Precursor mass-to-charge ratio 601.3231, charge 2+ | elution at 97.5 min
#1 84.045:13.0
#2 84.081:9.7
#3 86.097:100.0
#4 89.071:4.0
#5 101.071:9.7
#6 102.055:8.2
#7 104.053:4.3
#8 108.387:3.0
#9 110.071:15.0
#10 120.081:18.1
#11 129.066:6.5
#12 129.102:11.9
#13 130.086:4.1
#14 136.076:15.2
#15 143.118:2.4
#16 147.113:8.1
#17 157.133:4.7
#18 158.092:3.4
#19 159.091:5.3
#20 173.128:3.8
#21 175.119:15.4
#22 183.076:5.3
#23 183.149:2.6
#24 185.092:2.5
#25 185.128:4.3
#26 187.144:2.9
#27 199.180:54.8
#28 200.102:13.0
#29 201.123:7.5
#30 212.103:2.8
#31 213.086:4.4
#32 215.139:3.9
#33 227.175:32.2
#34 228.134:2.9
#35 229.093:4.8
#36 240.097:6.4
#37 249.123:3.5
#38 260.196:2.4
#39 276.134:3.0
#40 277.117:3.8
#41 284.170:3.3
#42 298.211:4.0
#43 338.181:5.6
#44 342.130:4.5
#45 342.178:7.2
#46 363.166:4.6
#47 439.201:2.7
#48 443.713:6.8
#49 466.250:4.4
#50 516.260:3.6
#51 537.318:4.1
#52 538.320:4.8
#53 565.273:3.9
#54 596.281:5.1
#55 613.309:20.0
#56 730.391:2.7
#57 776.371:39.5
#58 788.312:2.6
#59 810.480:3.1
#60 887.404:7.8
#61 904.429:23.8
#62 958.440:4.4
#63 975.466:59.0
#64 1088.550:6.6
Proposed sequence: LLAQYFQYR
Estimated confidence: 99%
Other candidates: none in contention
Modified residues: none; Formula: C58H84N14O14; Calculated monoisotopic mass: 1200.6291 Da; Error: +2.1 ppm; Matched intensity: 70%; Bond coverage: 7 of 8; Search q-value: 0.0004
What each peak is:
- immonium Q-NH3, 84.045
- immonium L/I, 86.097
- immonium Q, 101.071
- immonium F, 120.081
- immonium Y, 136.076
- int LA-CO, 157.133
- y(1)-NH3, 158.092
- y(1), 175.119
- int LA, 185.128
- a(2), 199.180
- int AQ, 200.102
- b(2), 227.175
- int FQ, 276.134
- b(3), 298.211
- y(2), 338.181
- int AQY, 363.166
- y(4)-NH3, 596.281
- y(4), 613.309
- y(5), 776.371
- y(6)-NH3, 887.404
- y(6), 904.429
- y(7)-NH3, 958.440
- y(7), 975.466
- y(8), 1088.550

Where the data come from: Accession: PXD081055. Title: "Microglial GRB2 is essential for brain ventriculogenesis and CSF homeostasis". The material is from Mus musculus. Protease used: trypsin. Acquisition: HCD on Q Exactive Plus.